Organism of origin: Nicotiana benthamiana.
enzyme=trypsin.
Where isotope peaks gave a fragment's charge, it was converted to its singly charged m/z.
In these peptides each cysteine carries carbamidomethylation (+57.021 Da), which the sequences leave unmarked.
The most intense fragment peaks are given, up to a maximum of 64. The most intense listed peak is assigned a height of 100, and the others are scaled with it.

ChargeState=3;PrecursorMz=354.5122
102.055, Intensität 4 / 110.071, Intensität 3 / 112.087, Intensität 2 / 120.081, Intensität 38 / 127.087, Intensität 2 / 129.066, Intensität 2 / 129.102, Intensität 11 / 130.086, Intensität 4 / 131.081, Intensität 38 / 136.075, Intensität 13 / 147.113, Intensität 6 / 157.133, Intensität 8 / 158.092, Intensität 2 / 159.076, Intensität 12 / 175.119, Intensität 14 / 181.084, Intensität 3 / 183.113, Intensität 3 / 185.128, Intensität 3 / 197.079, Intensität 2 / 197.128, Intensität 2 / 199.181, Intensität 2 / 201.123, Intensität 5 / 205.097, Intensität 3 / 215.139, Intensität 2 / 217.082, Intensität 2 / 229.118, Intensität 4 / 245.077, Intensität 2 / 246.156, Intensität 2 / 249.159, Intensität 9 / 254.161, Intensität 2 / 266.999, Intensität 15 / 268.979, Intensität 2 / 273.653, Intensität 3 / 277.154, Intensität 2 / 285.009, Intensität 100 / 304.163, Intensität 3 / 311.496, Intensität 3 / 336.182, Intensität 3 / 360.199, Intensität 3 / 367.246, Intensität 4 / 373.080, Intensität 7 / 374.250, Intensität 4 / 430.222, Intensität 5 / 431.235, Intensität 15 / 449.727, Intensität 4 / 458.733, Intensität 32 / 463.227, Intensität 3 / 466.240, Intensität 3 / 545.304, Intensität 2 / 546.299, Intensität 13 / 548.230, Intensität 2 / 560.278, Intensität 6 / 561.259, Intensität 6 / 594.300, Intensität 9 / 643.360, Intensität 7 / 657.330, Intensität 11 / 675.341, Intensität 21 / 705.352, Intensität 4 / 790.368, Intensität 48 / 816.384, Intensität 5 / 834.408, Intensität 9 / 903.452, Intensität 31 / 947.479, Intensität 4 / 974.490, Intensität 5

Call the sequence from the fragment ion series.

Precursor neutral mass is 1060.515 Da (m/z 354.5122, charge state 3+).

From the C-terminus, the y series, with water plus one proton (19.018) as its origin:
y1 175.119: +156.101 = R
y2 246.156: +71.037 = A
y3 374.250: +128.094 = K
y5 546.299: +172.049 = possibly D + G
y6 675.341: +129.042 = E
y7 790.368: +115.027 = D
y8 903.452: +113.084 = L/I
y9 974.490: +71.038 = A
Whole peptide (MH+) minus the last y ion: 87.03 = S

These singly charged ions give only part of the sequence: SALDE<gap 172.049>KAR. L is written for L/I.

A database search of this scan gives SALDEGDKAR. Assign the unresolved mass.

172.049 = GD (calculated 172.048)
Calculated mass 1060.515 Da; observed 1060.515 Da.

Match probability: 99%
Peak identities:
102.06: imm E
112.09: imm R-NH3
131.08: a2
158.09: y1-NH3
159.08: b2
175.12: y1
246.16: y2
273.65: y5^2
374.25: y3
546.30: y5
657.33: y6-H2O
675.34: y6
790.37: y7
903.45: y8
974.49: y9